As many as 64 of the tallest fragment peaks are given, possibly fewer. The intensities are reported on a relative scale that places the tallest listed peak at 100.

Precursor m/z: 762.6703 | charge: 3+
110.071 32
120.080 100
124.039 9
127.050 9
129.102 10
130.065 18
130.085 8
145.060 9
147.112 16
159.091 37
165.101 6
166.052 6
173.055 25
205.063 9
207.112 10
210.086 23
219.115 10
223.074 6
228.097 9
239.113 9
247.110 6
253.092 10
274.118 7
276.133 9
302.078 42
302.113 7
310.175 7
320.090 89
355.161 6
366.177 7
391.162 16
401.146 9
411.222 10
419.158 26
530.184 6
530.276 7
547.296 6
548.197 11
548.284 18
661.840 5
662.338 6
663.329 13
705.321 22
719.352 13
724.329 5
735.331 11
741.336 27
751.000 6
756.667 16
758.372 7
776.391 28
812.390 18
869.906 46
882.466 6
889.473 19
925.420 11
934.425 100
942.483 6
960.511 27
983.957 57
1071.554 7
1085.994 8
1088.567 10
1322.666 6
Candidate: N(deam)GM(ox)VEDWDSFQAILDHTYK (confidence 0.99)
Calculated mass: 2284.9947 Da | Precursor mass error: -2.4 ppm | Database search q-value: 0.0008 | Protein: Actin-like protein 6A (ACTL6A, O96019) | Location: 90-108 | Protein's organism: Homo sapiens | Observed mass: 2284.989 Da
Peaks accounted for: 110.07 is imm. H | 120.08 is imm. F | 129.10 is y1-H2O | 130.09 is y1-NH3 | 145.06 is a2 | 147.11 is y1 | 159.09 is imm. W | 173.06 is b2 | 205.06 is internal GM(ox) | 219.12 is internal M(ox)V-CO | 239.11 is internal HT | 247.11 is internal M(ox)V | 253.09 is internal DH | 274.12 is internal DW-CO | 276.13 is internal FQ | 302.08 is b3-H2O | 302.11 is internal DW | 310.18 is y2 | 320.09 is b3 | 355.16 is b4-CH4SO | 366.18 is internal LDH | 391.16 is a4 | 401.15 is b4-H2O | 411.22 is y3 | 419.16 is b4 | 530.18 is b5-H2O | 548.20 is b5 | 548.28 is y4 | 661.84 is y11²⁺ | 662.34 is y11²⁺ iso1 | 705.32 is y17³⁺ | 719.35 is y12²⁺ | 724.33 is y18³⁺ | 741.34 is precursor-CH4SO³⁺ | 756.67 is precursor-H2O³⁺ | 776.39 is y6 | 812.39 is y13²⁺ | 869.91 is y14²⁺ | 889.47 is y7 | 925.42 is y15-H2O²⁺ | 934.43 is y15²⁺ | 960.51 is y8 | 983.96 is y16²⁺ | 1085.99 is y18²⁺ | 1088.57 is y9 | 1322.67 is y11

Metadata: The sample is from Homo sapiens. Recorded for this sample: strain: Expi293F; material: purified recombinant PBAF complex bound to acetylated nucleosome; treatment: DSS cross-linking with ADP-BeF3. Enzyme: trypsin. The fragmentation method was HCD, and the measurements were made on Q Exactive.